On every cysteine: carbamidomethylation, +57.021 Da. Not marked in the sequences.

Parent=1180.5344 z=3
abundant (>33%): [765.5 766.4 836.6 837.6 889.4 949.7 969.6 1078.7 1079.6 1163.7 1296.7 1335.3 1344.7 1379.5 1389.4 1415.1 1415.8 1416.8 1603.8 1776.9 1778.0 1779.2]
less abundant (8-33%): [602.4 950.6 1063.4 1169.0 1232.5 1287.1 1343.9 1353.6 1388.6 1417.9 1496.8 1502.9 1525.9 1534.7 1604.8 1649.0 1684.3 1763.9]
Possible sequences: no confident match

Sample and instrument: The sample derives from Mus musculus. Experimental condition: strain: 4T1; material: extracellular vesicles; treatment: paclitaxel; time: 72 h; medium: EV-depleted medium with 5% FBS. Spectra were acquired on LTQ Orbitrap Elite. The fragment scans are low resolution (about ±0.5 m/z).